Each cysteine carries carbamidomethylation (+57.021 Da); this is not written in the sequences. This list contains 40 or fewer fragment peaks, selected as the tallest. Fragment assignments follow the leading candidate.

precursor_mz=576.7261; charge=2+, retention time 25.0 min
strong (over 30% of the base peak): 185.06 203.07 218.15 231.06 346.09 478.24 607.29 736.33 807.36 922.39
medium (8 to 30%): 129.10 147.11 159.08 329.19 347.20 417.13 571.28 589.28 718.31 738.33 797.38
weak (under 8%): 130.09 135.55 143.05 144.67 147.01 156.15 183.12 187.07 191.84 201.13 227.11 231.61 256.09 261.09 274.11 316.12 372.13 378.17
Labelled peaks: 129.10 -> y1-H2O, 130.09 -> y1-NH3, 147.11 -> y1, 159.08 -> int DA-CO, 187.07 -> int DA, 201.13 -> y2-NH3, 203.07 -> a2, 218.15 -> y2, 231.06 -> b2, 261.09 -> int EM, 316.12 -> int DAE, 329.19 -> y3-H2O, 346.09 -> b3, 347.20 -> y3, 417.13 -> b4, 478.24 -> y4, 589.28 -> y5-H2O, 607.29 -> y5, 718.31 -> y6-H2O, 736.33 -> y6, 807.36 -> y7, 922.39 -> y8
Interpretation: DDDAEEMEAK
Assignment confidence: confident
PTMs: none
Elemental formula: C44H69N11O23S
Monoisotopic mass: 1151.4288 Da
Precursor mass error: +7.6 ppm
Intensity explained: 79%
Protein: Eukaryotic translation initiation factor 2 subunit 1 (EIF2S1, P05198)
Position in protein: 303-312
Observed mass: 1151.438 Da
Residues the ladder does not order: none

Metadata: Material from Homo sapiens was analysed. Fragmentation technique: HCD.